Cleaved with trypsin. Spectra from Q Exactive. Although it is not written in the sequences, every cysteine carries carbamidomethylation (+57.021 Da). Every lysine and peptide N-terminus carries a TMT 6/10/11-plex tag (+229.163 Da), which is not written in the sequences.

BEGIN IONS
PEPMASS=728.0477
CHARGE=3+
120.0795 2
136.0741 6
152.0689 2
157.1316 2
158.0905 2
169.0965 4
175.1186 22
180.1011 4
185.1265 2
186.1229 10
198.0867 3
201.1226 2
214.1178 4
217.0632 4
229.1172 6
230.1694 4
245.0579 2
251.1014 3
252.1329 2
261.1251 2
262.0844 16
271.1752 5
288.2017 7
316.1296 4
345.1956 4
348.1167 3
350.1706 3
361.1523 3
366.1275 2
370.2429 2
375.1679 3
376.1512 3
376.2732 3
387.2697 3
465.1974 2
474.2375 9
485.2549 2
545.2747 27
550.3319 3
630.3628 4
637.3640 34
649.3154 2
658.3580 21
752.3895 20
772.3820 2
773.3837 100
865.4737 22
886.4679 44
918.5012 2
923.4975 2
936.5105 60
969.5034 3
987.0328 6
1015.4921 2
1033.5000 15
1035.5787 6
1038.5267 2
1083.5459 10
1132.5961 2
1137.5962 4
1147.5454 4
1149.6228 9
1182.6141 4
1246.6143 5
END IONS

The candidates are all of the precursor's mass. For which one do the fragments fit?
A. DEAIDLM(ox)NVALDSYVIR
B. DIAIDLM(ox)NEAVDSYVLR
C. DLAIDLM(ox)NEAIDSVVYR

Choose A, DEAIDLM(ox)NVALDSYVIR. Matched b and y ions stand at 19 for A, 7 for B and 2 for C.

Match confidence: very high
Fragment ions: 136.0741 imm Y, 157.1316 internal AI-CO, 158.0905 y1-NH3, 175.1186 y1, 185.1265 internal AI, 186.1229 internal NV-CO, 201.1226 internal ID-CO, 214.1178 internal NV, 229.1172 internal ID, 230.1694 intact tag, 251.1014 internal SY, 261.1251 internal LM(ox), 262.0844 internal M(ox)N, 271.1752 y2-NH3, 288.2017 y2, 345.1956 b1, 348.1167 internal DSY-H2O, 350.1706 internal SYV, 361.1523 internal M(ox)NV, 366.1275 internal DSY, 370.2429 y3-NH3, 375.1679 internal LM(ox)N, 376.1512 internal DLM(ox), 387.2697 y3, 465.1974 internal DSYV, 474.2375 b2, 545.2747 b3, 550.3319 y4, 630.3628 a4, 637.3640 y5, 658.3580 b4, 752.3895 y6, 773.3837 b5, 865.4737 y7, 886.4679 b6, 918.5012 y8-H2O, 936.5105 y8, 969.5034 b7-CH4SO, 1015.4921 b7-H2O, 1033.5000 b7, 1035.5787 y9, 1083.5459 b8-CH4SO, 1132.5961 y10-NH3, 1147.5454 b8, 1149.6228 y10, 1182.6141 b9-CH4SO, 1246.6143 b9